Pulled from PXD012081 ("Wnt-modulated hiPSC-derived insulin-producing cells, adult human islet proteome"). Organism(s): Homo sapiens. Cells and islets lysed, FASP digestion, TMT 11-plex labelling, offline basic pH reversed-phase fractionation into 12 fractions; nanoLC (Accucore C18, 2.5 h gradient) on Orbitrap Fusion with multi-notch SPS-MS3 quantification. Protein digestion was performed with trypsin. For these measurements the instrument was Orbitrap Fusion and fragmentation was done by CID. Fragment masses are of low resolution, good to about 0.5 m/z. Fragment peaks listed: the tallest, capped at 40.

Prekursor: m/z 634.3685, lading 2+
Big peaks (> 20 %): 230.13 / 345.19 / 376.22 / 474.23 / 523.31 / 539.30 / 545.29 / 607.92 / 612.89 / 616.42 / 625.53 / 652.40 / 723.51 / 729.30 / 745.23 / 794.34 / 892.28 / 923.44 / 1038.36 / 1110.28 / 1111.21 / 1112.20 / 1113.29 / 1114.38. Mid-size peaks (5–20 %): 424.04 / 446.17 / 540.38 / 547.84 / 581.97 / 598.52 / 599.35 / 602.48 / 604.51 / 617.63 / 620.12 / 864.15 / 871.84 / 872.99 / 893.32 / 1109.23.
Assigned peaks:
mz,ion
376.22,y1 +K(+229.16)
539.30,y2 +Y
652.40,y3 +L
723.51,y4 +A
794.34,y5 +A
923.44,y6 +E
345.19,b1 +(+229.16)-D
474.23,b2 +E
545.29,b3 +A
616.42,b4 +A
729.30,b5 +L
892.28,b6 +Y
446.17,a2
625.53,p-H2O(2+)
540.38,y2+i
893.32,b6+i
What it could be:
  (+229.16)-DEAALYK(+229.16) [99%]
Modified residues: a TMT 6/10/11-plex tag on the N-terminus and a TMT 6/10/11-plex tag on K7
Formula: C52[13C]8H96N10[15N]2O17
Theoretical neutral mass: 1266.7225 Da
Mass error: -0.1 ppm
Matched intensity: 55%
Backbone bonds with an ion: 6 of 6
Protein: Sal-like protein 4 (SALL4, Q9UJQ4)
Species: Homo sapiens
Observed mass: 1266.722 Da
Order not shown by the fragments: none